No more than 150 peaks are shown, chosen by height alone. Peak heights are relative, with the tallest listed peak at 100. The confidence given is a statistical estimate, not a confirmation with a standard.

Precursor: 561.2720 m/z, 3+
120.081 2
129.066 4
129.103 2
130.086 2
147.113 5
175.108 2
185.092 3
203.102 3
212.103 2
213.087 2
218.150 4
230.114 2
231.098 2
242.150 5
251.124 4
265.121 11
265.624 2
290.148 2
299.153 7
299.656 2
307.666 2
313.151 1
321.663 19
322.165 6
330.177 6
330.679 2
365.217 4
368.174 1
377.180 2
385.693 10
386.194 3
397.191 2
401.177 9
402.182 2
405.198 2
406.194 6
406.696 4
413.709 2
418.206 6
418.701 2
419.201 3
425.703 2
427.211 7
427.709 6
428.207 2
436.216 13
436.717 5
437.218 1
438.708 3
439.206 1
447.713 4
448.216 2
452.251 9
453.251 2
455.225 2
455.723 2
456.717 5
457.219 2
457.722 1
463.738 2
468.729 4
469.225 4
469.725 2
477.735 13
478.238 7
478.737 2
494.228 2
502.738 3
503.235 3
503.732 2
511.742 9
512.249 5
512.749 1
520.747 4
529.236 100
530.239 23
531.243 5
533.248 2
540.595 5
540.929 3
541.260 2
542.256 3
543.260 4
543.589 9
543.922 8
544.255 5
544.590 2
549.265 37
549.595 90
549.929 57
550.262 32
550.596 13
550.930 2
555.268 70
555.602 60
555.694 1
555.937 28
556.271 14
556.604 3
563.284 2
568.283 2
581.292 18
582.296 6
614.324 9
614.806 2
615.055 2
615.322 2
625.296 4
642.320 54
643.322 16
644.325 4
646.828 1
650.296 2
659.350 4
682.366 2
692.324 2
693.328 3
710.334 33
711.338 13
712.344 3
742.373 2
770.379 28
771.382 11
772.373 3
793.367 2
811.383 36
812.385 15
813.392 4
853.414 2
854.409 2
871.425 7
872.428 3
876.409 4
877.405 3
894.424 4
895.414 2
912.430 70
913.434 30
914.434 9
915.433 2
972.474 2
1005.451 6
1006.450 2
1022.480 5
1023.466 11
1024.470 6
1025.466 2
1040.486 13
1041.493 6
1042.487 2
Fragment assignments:
m/z 147.113: y1+
m/z 218.150: y2+
m/z 365.217: y3+
m/z 452.251: y4+
m/z 581.292: y5+
m/z 710.334: y6+
m/z 811.383: y7+
m/z 406.194: y7++
m/z 912.430: y8+
m/z 456.717: y8++
m/z 1040.486: y9+
m/z 520.747: y9++
m/z 401.177: b3+
m/z 529.236: b4+
m/z 265.121: b4++
m/z 642.320: b5+
m/z 321.663: b5++
m/z 770.379: b6+
m/z 385.693: b6++
m/z 871.425: b7+
m/z 436.216: b7++
m/z 972.474: b8+
m/z 129.103: y1-H2O+
m/z 130.086: y1-NH3+
m/z 563.284: y5-H2O+
m/z 692.324: y6-H2O+
m/z 793.367: y7-H2O+
m/z 397.191: y7-H2O++
m/z 894.424: y8-H2O+
m/z 447.713: y8-H2O++
m/z 1022.480: y9-H2O+
m/z 1023.466: y9-NH3+
m/z 511.742: y9-H2O++
m/z 568.283: y10-H2O++
m/z 625.296: b5-NH3+
m/z 313.151: b5-NH3++
m/z 377.180: b6-NH3++
m/z 853.414: b7-H2O+
m/z 427.211: b7-H2O++
m/z 477.735: b8-H2O++
m/z 542.256: b9-H2O++
m/z 650.296: b11-H2O++
m/z 614.324: a5+
m/z 555.268: parent-H2O+++
m/z 175.108: int. TT-CO
m/z 185.092: int. TT-H2O
m/z 203.102: int. TT
m/z 212.103: int. QT-H2O
m/z 213.087: int. TE-H2O
m/z 230.114: int. QT
m/z 231.098: int. TE
m/z 242.150: int. QL
m/z 120.081: imm. F
m/z 265.624: b4++ iso1
m/z 322.165: b5++ iso1
m/z 386.194: b6++ iso1
m/z 402.182: b3+ iso1
m/z 406.696: y7++ iso1
m/z 427.709: b7-H2O++ iso1
m/z 428.207: b7-H2O++ iso2
m/z 436.717: b7++ iso1
m/z 437.218: b7++ iso2
m/z 448.216: y8-H2O++ iso1
m/z 453.251: y4+ iso1
m/z 457.219: y8++ iso1
m/z 457.722: y8++ iso2
m/z 478.238: b8-H2O++ iso1
m/z 478.737: b8-H2O++ iso2
m/z 530.239: b4+ iso1
m/z 531.243: b4+ iso2
m/z 555.602: parent-H2O+++ iso1
m/z 555.937: parent-H2O+++ iso2
m/z 556.271: parent-H2O+++ iso3
m/z 582.296: y5+ iso1
m/z 615.322: a5+ iso1
m/z 643.322: b5+ iso1
m/z 644.325: b5+ iso2
m/z 711.338: y6+ iso1
m/z 712.344: y6+ iso2
m/z 771.382: b6+ iso1
m/z 812.385: y7+ iso1
m/z 813.392: y7+ iso2
m/z 872.428: b7+ iso1
m/z 913.434: y8+ iso1
m/z 914.434: y8+ iso2
m/z 915.433: y8+ iso3
m/z 1024.470: y9-NH3+ iso1
m/z 1025.466: y9-NH3+ iso2
m/z 1041.493: y9+ iso1
m/z 1042.487: y9+ iso2
Rank 1: REDQLQTTEESFAK (prob. 99%)
PTMs: none
Chemical formula: C70H112N20O28
Calculated mass: 1680.7955 Da
Intensity explained: 71%
Protein: Protocadherin alpha-4 (PCDHA4, Q9UN74)
Location: 782-795
Observed mass: 1680.794 Da

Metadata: The sample was obtained from Homo sapiens. The method of fragmentation was HCD.